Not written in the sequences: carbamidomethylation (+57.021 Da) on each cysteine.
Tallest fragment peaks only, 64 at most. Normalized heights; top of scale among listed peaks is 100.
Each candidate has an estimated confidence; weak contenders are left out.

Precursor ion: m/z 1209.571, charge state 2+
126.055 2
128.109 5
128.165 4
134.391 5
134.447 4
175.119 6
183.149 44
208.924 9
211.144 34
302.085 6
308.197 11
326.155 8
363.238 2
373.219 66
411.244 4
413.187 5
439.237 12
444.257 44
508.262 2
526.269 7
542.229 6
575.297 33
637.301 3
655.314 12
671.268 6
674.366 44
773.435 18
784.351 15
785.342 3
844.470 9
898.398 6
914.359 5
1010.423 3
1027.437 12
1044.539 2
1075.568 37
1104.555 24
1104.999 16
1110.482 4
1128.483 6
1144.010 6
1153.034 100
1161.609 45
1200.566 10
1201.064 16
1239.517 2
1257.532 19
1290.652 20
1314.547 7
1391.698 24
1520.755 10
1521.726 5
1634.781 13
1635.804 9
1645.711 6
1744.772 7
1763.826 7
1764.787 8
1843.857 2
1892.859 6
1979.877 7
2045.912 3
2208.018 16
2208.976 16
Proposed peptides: {"LPPMSEENETEGPYAVVMAPTR": 0.99}
Modifications: none
Elemental formula: C104H164N26O36S2
Intensity explained: 79%
Bond coverage: 19 of 21
Observed mass: 2417.127 Da
Order not shown by the fragments: P13-Y14, P20-T21
Ions assigned:
mz,ion
1153.034,y21^2
373.219,y3
1161.609,y11
444.257,y4
674.366,y6
183.149,a2
211.144,b2
575.297,y5
1391.698,y13
1290.652,y12
1257.532,b11
773.435,y7
1201.064,parent-NH3^2
784.351,b7
1634.781,y15
439.237,b4
1027.437,b9
655.314,b6
308.197,b3
1520.755,y14
1200.566,parent-H2O^2
844.470,y8
326.155,PPM internal
1763.826,y16
1744.772,b16
1314.547,b12
526.269,b5
671.268,PPMSEE internal
1892.859,y17
1645.711,b15
175.119,y1
542.229,PPMSE internal
898.398,b8
1128.483,b10
413.187,PPMS internal
411.244,a4
1110.482,b10-H2O
1010.423,b9-NH3
2045.912,b19
637.301,b6-H2O
1843.857,b17
508.262,b5-H2O
1239.517,b11-H2O

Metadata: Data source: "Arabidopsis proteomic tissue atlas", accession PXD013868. The specimen is from Arabidopsis thaliana. Sample conditions: strain: Columbia-0; genotype: wild type. The proteins were cleaved with trypsin. The mass spectrometer used was Q Exactive HF, with HCD as the fragmentation method.